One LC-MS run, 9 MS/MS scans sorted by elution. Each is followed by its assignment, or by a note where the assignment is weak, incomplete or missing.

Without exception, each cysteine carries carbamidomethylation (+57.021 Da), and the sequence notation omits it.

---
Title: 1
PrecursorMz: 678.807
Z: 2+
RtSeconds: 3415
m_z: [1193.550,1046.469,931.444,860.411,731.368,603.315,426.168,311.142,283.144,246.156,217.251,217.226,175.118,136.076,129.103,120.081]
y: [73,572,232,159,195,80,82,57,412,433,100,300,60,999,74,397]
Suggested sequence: YFN[Deamidated]AEQELDAR
Probability correct: 99%
Chemical formula: C59H85N15O22
Matched intensity: 89%
Bonds covered: 8 of 10
From protein: Ribosome hibernation promoting factor (raiA, A0AAX1K1E3)
Protein positions: 31-41
Taxon: Streptococcus mutans
Neutral mass: 1355.599 Da
Peak annotations:
120.08	Imm-F
136.08	Imm-Y
175.12	y_1+
246.16	y_2+
283.14	a_2+
311.14	b_2+
426.17	b_3+
603.32	y_5+
731.37	y_6+
860.41	y_7+
931.44	y_8+
1046.47	y_9+
1193.55	y_10+

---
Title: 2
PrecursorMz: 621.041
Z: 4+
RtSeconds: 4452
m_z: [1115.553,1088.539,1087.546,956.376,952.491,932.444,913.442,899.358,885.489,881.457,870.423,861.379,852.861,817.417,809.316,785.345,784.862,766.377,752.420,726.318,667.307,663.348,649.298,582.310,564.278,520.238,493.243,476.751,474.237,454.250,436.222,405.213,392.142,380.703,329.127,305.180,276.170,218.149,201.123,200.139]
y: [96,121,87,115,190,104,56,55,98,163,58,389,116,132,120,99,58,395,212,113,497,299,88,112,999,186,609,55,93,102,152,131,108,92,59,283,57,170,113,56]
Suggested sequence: KFEDFVFNDNHGVN[Deamidated]GPVAGMSAK
Probability correct: 95%
Chemical formula: C110H161N29O35S
Matched intensity: 74%
Bonds covered: 16 of 22
From protein: Aldehyde-alcohol dehydrogenase (adhE, A0AAX1K2M4)
Protein positions: 292-314
Taxon: Streptococcus mutans
Neutral mass: 2480.135 Da
Peak annotations:
200.14	y_2-H2O+
201.12	y_2-NH3+
218.15	y_2+
276.17	b_2+
305.18	y_3+
380.70	y_8++
392.14	int FED
405.21	b_3+
436.22	y_4+
493.24	y_5+
520.24	b_4+
564.28	y_6+
649.30	b_5-H2O+
663.35	y_7+
667.31	b_5+
766.38	b_6+
784.86	y_16++
817.42	y_9+
852.86	b_15-NH3++
861.38	b_15++
913.44	b_7+
932.44	y_10+
1088.54	y_12+

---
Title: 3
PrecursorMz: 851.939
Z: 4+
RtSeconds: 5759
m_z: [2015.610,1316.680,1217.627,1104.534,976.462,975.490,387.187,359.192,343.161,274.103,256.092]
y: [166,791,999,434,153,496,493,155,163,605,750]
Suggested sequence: unassigned
Neutral mass: 3403.727 Da

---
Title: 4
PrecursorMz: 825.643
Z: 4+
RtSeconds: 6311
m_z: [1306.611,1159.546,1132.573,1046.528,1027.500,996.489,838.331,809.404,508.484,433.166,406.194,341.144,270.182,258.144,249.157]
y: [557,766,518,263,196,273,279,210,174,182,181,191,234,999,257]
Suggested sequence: SGLLPYGDFEEVGETSPTLFYNDANQHVAK at M+1
Probability correct: 60%
Neutral mass: 3298.543 Da (M+1 peak)
Peak annotations:
258.14	b_3+
809.40	y_14++
996.49	y_9+
1159.55	y_10+
1306.61	y_11+

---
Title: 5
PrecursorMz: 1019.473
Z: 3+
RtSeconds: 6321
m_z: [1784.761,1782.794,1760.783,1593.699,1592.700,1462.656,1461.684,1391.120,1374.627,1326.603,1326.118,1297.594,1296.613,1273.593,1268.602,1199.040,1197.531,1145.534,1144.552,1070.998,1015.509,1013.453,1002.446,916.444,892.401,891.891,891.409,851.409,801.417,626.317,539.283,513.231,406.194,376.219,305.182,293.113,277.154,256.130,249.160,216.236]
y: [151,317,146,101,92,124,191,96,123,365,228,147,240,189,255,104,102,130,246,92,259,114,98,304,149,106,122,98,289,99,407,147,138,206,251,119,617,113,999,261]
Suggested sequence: IYEPASGAELGSVPAMSTEEVDYVYASAK plus a sodium ion in place of a proton (+21.982 Da), site not determined
Probability correct: 90%
From protein: NADP-dependent glyceraldehyde-3-phosphate dehydrogenase (gapN, Q59931)
Protein positions: 22-50
Taxon: Streptococcus mutans
Neutral mass: 3055.397 Da
Peak annotations:
249.16	a_2+
256.13	int PAS
277.15	b_2+
293.11	int YE
305.18	y_3+
376.22	y_4+
406.19	b_3+
539.28	y_5+
801.42	y_7+
916.44	y_8+
1013.45	precursor-H2O+++
1015.51	y_9+
1144.55	y_10+
1197.53	b_12+
1268.60	y_25-H2O++
1273.59	y_11+
1296.61	b_13+
1326.12	y_26++
1374.63	y_12+
1461.68	y_13+
1592.70	y_14+
1593.70	y_14+ isotope
1760.78	y_16+

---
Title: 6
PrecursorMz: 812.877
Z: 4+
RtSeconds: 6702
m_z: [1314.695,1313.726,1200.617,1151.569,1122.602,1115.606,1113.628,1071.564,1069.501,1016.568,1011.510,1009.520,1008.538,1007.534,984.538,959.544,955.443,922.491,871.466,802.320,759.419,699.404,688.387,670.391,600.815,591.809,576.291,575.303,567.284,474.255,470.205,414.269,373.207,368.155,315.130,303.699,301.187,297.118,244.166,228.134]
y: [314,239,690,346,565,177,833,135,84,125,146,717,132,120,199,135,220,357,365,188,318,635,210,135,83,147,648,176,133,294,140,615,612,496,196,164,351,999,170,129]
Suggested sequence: EANAFADYTEVKDTEGAAVDPGFLGLDIGPK, carrying a calcium ion in place of two protons (+37.947 Da) at an undetermined site
Probability correct: 40%
Neutral mass: 3247.479 Da
Peak annotations:
244.17	y_2+
297.12	b_3-H2O+
301.19	y_3+
315.13	b_3+
368.16	b_4-H2O+
414.27	y_4+
699.40	y_7+
955.44	y_19++
959.54	y_9+
1016.57	y_10+
1113.63	y_11+

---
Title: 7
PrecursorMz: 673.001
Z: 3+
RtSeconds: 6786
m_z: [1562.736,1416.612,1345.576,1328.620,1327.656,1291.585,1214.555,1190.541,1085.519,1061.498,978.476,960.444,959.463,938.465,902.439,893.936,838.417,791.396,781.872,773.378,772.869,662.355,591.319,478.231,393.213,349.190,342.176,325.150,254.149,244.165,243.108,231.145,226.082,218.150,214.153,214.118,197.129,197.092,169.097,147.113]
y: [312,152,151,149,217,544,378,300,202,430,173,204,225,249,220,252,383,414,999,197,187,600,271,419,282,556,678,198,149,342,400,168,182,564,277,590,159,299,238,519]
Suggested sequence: VNQIGTLTETFEAIEMAK plus a sodium ion in place of a proton (+21.982 Da), site not determined
Probability correct: 90%
From protein: Enolase (eno, Q8DTS9)
Protein positions: 342-359
Taxon: Streptococcus mutans
Neutral mass: 2015.981 Da
Peak annotations:
147.11	y_1+
197.09	b_2-NH3+
214.12	b_2+
218.15	y_2+
243.11	int NQ
325.15	b_3-NH3+
342.18	b_3+
349.19	y_3+
478.23	y_4+
591.32	y_5+
662.36	y_6+
772.87	y_14-H2O++
773.38	y_7-H2O+
781.87	y_14++
791.40	y_7+
838.42	y_15++
893.94	y_16-NH3++
902.44	y_16++
938.47	y_8+
959.46	y_17++
1190.54	y_10+
1291.59	y_11+
1562.74	y_14+

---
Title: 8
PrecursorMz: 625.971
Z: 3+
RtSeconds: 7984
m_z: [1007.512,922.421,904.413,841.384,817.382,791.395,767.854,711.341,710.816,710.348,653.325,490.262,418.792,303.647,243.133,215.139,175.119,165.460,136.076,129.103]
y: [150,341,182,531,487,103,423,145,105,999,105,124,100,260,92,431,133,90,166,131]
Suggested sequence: ELVNEIAMLMGYEVSR + a sodium ion in place of a proton (+21.982 Da) (site open)
Probability correct: 90%
From protein: Uracil phosphoribosyltransferase (upp, Q8DST6)
Protein positions: 31-46
Taxon: Streptococcus mutans
Neutral mass: 1874.891 Da
Peak annotations:
136.08	Imm-Y
175.12	y_1+
215.14	a_2+
243.13	b_2+
490.26	y_4+
653.33	y_5+
710.35	y_6+
767.85	y_13++
791.40	b_7+
817.38	y_14++
841.38	y_7+
904.41	b_8-H2O+
922.42	b_8+

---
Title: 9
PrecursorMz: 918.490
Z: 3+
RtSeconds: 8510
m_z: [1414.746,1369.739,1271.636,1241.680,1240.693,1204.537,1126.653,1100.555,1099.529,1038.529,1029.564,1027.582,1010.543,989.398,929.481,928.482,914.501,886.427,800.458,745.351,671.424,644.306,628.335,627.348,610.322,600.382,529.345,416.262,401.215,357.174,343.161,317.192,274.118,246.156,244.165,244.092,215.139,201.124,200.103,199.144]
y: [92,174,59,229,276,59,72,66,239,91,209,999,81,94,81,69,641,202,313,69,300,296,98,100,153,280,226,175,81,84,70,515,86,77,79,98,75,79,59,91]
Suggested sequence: VVAQQTPGFVGADLENVLNEAALVAAR at M+1
Probability correct: 35%
Next best: VVAQQ[Deamidated]TPGFVGADLENVLNEAALVAAR (25%); VVAQ[Deamidated]QTPGFVGADLENVLNEAALVAAR (25%)
From protein: ATP-dependent zinc metalloprotease FtsH (ftsH, A0AAX1K1F0)
Protein positions: 382-408
Taxon: Streptococcus mutans
Neutral mass: 2752.448 Da (M+1 peak)
Peak annotations, taking the likeliest candidate:
199.14	b_2+
200.10	int AQ
244.09	int EN
246.16	y_2+
317.19	y_3+
343.16	int ENV
357.17	int LEN
401.22	int PGFV
416.26	y_4+
529.35	y_5+
600.38	y_6+
610.32	b_6-NH3+
627.35	b_6+
671.42	y_7+
800.46	y_8+
914.50	y_9+
928.48	b_9+
929.48	b_9+ isotope
1010.54	b_10-NH3+
1027.58	y_10+
1126.65	y_11+
1240.69	y_12+
1369.74	y_13+

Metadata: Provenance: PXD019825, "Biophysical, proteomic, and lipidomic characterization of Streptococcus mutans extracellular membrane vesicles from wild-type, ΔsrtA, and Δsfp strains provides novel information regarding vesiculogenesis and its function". The sample comes from Streptococcus mutans serotype C. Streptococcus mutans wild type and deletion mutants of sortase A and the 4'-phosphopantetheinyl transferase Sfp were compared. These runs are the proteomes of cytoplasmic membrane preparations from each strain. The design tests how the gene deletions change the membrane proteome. Experimental condition: material: cytoplasmic membrane; medium: Terleckyj defined medium; genotype: sfp deletion. The protease here was trypsin. Spectra from Q Exactive HF.